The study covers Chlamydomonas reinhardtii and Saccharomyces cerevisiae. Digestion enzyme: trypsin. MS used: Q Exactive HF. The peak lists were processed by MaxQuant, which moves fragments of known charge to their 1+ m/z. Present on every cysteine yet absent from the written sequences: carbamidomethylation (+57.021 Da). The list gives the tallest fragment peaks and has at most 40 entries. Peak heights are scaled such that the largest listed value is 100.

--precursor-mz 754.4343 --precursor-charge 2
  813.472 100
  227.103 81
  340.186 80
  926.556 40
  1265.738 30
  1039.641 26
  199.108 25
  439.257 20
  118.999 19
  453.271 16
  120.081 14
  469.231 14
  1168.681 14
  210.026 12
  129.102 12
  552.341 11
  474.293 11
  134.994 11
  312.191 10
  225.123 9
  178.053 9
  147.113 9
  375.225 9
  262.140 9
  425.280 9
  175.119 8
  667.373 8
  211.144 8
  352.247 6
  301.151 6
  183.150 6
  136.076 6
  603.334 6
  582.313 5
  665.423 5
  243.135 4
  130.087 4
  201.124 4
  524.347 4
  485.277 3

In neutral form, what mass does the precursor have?
The expression (m/z − 1.00728) × 2 evaluates to 1506.854 Da.

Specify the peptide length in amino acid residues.
Residues: 13.

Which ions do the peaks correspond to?
* 813.472 = y(7)
* 227.103 = internal PE
* 340.186 = b(3)
* 926.556 = y(8)
* 1265.738 = y(11)
* 1039.641 = y(9)
* 199.108 = internal PE-CO
* 439.257 = internal PLEV
* 453.271 = internal LPEI
* 469.231 = b(4)
* 1168.681 = y(10)
* 129.102 = y(1)-H2O
* 552.341 = internal PLEVI
* 474.293 = y(4)
* 312.191 = a(3)
* 225.123 = b(2)-H2O
* 147.113 = y(1)
* 375.225 = y(3)
* 262.140 = y(2)
* 211.144 = internal LP
* 183.150 = internal LP-CO
* 603.334 = y(5)
* 582.313 = b(5)
* 243.135 = b(2)
* 130.087 = y(1)-NH3

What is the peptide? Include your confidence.
[Acetyl]-SLPEILPLEVIDK
Estimated confidence: 0.99

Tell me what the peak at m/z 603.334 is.
The peak at m/z 603.334 comes from y(5), that is, the last 5 residues (EVIDK), charge 1+.

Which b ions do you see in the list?
b2, b3, b4 and b5.